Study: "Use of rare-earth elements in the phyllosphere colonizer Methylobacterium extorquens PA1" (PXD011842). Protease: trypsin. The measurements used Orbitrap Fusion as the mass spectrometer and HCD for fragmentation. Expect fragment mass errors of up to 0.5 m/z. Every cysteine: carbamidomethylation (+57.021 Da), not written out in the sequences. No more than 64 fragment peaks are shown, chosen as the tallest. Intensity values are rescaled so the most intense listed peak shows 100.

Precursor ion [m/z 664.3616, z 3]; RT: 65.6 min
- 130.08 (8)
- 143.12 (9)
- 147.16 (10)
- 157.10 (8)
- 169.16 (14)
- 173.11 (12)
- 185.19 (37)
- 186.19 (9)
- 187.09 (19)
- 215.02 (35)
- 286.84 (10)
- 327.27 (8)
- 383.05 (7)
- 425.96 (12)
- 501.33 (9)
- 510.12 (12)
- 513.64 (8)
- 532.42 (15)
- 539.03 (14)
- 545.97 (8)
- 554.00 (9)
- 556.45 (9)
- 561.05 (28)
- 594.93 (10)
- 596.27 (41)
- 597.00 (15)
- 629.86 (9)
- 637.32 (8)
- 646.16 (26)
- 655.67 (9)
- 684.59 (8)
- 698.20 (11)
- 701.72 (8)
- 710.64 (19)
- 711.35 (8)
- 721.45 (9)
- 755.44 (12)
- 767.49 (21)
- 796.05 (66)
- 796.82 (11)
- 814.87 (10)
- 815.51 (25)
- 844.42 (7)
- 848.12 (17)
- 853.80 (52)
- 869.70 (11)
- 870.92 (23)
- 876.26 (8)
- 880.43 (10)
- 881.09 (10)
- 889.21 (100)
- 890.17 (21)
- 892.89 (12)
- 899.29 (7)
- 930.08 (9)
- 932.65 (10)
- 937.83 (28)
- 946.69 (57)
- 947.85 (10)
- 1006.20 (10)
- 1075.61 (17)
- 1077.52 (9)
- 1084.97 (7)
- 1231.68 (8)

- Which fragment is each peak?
  532.42: y10(2+)
561.05: y11(2+)
596.27: y12(2+)
646.16: y13(2+)
710.64: y14(2+)
767.49: y15(2+)
796.05: y16(2+)
853.80: y17(2+)
889.21: y18(2+)
946.69: y19(2+)
215.02: b2
157.10: y1-H2O
932.65: y9-H2O
844.42: y17-H2O(2+)
383.05: b4-H2O
187.09: a2

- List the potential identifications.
  1) VDADGNEVAGIRLPAVAAPR [near certain]

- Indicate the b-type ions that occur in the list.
  b2.

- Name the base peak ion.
  m/z 889.21 is identified as y18(2+), representing the last 18 residues (ADGNEVAGIRLPAVAAPR), charge 2+.

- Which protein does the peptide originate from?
  Alpha/beta hydrolase domain-containing protein (BK022_10605, A0A1S1P5Z6), residues 544 to 563 (shared; other genes: 2).

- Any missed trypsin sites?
  1; cleavage was missed after R12.